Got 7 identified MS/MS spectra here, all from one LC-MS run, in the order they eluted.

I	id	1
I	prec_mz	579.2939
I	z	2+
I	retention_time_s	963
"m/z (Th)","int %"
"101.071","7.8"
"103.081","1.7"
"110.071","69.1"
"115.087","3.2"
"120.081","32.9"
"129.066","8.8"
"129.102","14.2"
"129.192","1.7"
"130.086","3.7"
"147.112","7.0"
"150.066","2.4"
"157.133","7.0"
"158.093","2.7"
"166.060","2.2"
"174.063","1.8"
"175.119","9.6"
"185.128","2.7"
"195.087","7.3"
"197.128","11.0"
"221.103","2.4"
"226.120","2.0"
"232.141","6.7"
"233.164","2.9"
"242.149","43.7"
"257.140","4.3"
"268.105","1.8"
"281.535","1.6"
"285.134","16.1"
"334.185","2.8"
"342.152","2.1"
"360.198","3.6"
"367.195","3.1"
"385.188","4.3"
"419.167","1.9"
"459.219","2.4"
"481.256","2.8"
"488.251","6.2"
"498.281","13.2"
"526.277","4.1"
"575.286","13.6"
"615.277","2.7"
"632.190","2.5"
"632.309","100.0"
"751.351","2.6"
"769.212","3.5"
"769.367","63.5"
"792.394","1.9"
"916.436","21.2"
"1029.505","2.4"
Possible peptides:
* GALFHGSQQGR (prob. 0.99)
Annotated peaks: 101.071 is a2 | 110.071 is imm(H) | 120.081 is imm(F) | 129.066 is b2 | 157.133 is int AL-CO | 158.093 is y1-NH3 | 175.119 is y1 | 185.128 is int AL | 195.087 is int HG | 232.141 is y2 | 242.149 is b3 | 257.140 is int FH-CO | 285.134 is int FH | 360.198 is y3 | 385.188 is y7^2 | 488.251 is y4 | 498.281 is a5 | 526.277 is b5 | 575.286 is y5 | 615.277 is y6-NH3 | 632.309 is y6 | 751.351 is y7-H2O | 769.367 is y7 | 916.436 is y8

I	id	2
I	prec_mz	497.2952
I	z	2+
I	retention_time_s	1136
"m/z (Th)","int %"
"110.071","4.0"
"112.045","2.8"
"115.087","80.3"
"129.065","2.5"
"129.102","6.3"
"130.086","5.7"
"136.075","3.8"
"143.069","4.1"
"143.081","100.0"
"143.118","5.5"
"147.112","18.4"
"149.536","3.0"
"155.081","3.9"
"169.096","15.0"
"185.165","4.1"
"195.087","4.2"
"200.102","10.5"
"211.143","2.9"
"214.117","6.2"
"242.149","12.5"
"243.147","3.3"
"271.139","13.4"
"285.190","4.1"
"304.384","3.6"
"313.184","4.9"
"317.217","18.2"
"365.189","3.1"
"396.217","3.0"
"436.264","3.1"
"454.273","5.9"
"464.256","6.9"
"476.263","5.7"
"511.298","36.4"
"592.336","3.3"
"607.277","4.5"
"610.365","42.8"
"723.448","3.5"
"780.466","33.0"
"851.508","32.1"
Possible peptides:
* AAAGLVGHGLK (prob. 0.99)
Annotated peaks: 110.071 is imm(H) | 115.087 is a2 | 129.065 is int AG | 129.102 is y1-H2O | 130.086 is y1-NH3 | 143.081 is b2 | 147.112 is y1 | 195.087 is int GH | 200.102 is int AAG | 214.117 is b3 | 242.149 is int AGL | 271.139 is b4 | 313.184 is int AAGL | 317.217 is y3 | 365.189 is int GHGL | 436.264 is y4-H2O | 454.273 is y4 | 511.298 is y5 | 610.365 is y6 | 723.448 is y7 | 780.466 is y8 | 851.508 is y9

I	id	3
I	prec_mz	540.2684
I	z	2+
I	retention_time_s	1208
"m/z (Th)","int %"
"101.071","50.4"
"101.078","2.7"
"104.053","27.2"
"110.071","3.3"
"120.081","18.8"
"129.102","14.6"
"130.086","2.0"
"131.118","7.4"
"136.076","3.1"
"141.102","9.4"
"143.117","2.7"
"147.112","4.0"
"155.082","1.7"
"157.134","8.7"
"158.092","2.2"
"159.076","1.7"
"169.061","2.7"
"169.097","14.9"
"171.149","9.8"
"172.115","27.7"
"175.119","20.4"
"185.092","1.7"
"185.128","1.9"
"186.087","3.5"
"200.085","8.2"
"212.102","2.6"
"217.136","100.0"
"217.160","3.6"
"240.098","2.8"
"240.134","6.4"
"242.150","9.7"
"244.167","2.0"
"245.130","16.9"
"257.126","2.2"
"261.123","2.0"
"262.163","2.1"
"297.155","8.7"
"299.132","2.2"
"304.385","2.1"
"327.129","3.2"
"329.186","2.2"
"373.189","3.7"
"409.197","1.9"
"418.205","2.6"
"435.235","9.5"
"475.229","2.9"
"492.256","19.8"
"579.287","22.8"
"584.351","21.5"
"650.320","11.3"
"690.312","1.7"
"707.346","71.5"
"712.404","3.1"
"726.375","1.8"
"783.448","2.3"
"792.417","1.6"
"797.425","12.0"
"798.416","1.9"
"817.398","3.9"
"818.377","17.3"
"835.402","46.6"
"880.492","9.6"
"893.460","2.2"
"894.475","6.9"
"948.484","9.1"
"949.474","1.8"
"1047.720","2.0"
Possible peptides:
* MLQGASGPYR (prob. 0.99)
Annotated peaks: 101.071 is imm(Q) | 104.053 is imm(M) | 136.076 is imm(Y) | 155.082 is int GP | 158.092 is y1-NH3 | 159.076 is int AS | 175.119 is y1 | 186.087 is int QG | 217.136 is a2 | 242.150 is int LQ | 245.130 is b2 | 257.126 is int QGA | 261.123 is int PY | 373.189 is b3 | 409.197 is y8-H2O^2 | 418.205 is y8^2 | 435.235 is y3 | 475.229 is y4-NH3 | 492.256 is y4 | 579.287 is y5 | 650.320 is y6 | 690.312 is y7-NH3 | 707.346 is y7 | 817.398 is y8-H2O | 818.377 is y8-NH3 | 835.402 is y8 | 948.484 is y9

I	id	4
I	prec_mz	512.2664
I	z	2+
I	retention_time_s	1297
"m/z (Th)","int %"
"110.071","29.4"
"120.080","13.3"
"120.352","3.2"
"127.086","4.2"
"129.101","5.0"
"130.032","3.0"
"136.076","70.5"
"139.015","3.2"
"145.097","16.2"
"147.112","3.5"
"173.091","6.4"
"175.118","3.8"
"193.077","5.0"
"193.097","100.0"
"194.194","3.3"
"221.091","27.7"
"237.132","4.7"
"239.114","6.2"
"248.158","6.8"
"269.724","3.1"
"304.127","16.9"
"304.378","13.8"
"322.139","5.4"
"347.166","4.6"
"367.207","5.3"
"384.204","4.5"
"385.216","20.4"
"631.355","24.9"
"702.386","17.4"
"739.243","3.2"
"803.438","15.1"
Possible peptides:
* GYTAFVHTK (prob. 0.99)
Annotated peaks: 110.071 is imm(H) | 120.080 is imm(F) | 129.101 is y1-H2O | 136.076 is imm(Y) | 145.097 is int TA-CO | 147.112 is y1 | 173.091 is int TA | 193.097 is a2 | 221.091 is b2 | 237.132 is int VH | 239.114 is int HT | 248.158 is y2 | 304.127 is b3-H2O | 322.139 is b3 | 367.207 is y3-H2O | 384.204 is int FVH | 385.216 is y3 | 631.355 is y5 | 702.386 is y6 | 803.438 is y7

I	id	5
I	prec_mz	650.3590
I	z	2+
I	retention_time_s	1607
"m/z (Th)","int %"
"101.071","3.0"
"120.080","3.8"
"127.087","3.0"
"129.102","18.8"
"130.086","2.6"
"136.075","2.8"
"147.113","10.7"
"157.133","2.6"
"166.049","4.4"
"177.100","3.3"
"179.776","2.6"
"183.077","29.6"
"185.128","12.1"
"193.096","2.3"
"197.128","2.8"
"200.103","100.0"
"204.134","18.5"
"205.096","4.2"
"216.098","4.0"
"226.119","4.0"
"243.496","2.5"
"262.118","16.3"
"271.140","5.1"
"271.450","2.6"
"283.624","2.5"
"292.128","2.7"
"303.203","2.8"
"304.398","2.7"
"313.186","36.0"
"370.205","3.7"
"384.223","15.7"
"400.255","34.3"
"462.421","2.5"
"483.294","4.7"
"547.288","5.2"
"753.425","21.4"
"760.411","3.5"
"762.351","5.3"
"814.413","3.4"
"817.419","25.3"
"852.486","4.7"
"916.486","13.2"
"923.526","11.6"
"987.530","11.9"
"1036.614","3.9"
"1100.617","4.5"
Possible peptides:
* AQLAVGNVM[+15.9949]PVGK (prob. 0.99)
Annotated peaks: 101.071 is imm(Q) | 129.102 is y1-H2O | 130.086 is y1-NH3 | 147.113 is y1 | 157.133 is int LA-CO | 183.077 is b2-NH3 | 185.128 is int LA | 197.128 is int PV | 200.103 is b2 | 204.134 is y2 | 271.140 is int VGN | 303.203 is y3 | 313.186 is b3 | 370.205 is int VGNV | 384.223 is b4 | 400.255 is y4 | 483.294 is b5 | 547.288 is y5 | 753.425 is b8 | 760.411 is y7 | 817.419 is y8 | 916.486 is y9 | 923.526 is y10-CH4SO | 987.530 is y10 | 1036.614 is y11-CH4SO | 1100.617 is y11

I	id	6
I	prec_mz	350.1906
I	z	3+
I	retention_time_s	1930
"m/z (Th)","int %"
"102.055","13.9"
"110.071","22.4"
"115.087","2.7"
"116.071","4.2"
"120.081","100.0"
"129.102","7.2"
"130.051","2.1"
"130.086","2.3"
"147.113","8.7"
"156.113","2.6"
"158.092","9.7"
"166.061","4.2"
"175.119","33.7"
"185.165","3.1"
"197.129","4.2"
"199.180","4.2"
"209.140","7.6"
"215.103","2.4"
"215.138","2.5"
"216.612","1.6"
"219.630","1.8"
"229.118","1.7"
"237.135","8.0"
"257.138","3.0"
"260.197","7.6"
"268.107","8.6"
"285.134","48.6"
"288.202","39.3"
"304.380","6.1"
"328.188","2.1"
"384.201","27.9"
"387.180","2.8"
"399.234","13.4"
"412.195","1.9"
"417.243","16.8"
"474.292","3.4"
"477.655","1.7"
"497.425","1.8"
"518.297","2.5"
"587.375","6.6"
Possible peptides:
* FHVFTEIR (prob. 0.99)
Annotated peaks: 102.055 is imm(E) | 110.071 is imm(H) | 120.081 is imm(F) | 158.092 is y1-NH3 | 175.119 is y1 | 209.140 is int HV-CO | 237.135 is int HV | 257.138 is a2 | 285.134 is b2 | 288.202 is y2 | 384.201 is b3 | 399.234 is y3-H2O | 417.243 is y3 | 518.297 is y4

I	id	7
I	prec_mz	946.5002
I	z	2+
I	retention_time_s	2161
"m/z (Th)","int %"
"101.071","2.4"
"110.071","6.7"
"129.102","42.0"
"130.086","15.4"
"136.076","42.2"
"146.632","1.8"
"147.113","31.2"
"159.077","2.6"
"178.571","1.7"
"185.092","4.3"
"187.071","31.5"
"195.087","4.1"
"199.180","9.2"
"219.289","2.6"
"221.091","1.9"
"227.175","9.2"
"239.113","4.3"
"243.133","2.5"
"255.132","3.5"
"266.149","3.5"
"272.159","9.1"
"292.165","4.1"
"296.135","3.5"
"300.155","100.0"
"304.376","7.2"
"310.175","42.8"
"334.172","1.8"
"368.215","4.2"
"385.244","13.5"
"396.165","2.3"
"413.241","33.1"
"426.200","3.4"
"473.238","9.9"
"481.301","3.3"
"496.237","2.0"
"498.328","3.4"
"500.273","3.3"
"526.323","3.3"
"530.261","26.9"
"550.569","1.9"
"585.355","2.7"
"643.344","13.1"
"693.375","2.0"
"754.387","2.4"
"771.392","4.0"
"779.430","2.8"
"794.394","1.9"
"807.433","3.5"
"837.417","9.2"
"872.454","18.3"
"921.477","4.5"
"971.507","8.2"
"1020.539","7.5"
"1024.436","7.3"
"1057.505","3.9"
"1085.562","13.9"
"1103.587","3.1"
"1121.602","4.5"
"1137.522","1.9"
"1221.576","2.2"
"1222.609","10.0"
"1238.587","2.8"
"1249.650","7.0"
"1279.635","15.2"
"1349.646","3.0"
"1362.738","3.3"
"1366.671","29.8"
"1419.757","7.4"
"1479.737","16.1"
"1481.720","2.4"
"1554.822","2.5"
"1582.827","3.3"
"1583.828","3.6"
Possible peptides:
* GELLLSGHNVTQLGYYK (prob. 0.99)
Annotated peaks: 101.071 is imm(Q) | 110.071 is imm(H) | 129.102 is y1-H2O | 130.086 is y1-NH3 | 136.076 is imm(Y) | 147.113 is y1 | 159.077 is a2 | 187.071 is b2 | 195.087 is int GH | 199.180 is int LL-CO | 221.091 is int GY | 227.175 is int LL | 243.133 is int EL | 272.159 is a3 | 292.165 is y2-H2O | 300.155 is b3 | 310.175 is y2 | 385.244 is a4 | 396.165 is int SGHN | 413.241 is b4 | 473.238 is y3 | 498.328 is a5 | 526.323 is b5 | 530.261 is y4 | 643.344 is y5 | 807.433 is b8 | 872.454 is y7 | 921.477 is b9 | 971.507 is y8 | 1020.539 is b10 | 1085.562 is y9 | 1103.587 is b11-H2O | 1121.602 is b11 | 1222.609 is y10 | 1249.650 is b12 | 1279.635 is y11 | 1349.646 is y12-NH3 | 1362.738 is b13 | 1366.671 is y12 | 1419.757 is b14 | 1554.822 is a15 | 1582.827 is b15 | 1583.828 is b15 M+1

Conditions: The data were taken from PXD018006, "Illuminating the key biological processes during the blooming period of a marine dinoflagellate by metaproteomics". The sample material stems from Prorocentrum donghaiense. Metaproteomic comparison of field-collected cells of the bloom-forming marine dinoflagellate Prorocentrum donghaiense at non-bloom, mid-bloom and late-bloom stages, asking how high biomass growth is sustained under low CO2 and inorganic nutrients. The deposited runs appear to be high-pH fractions of peptide samples. Trypsin digestion, Strata-X C18 desalting, high-pH reversed-phase fractionation into 10 fractions, each analysed twice by nano-LC-MS/MS on a Q Exactive HF, data-dependent top-30 acquisition, label-free. The peptides result from digestion with trypsin. MS2 spectra: HCD, acquired on Q Exactive HF.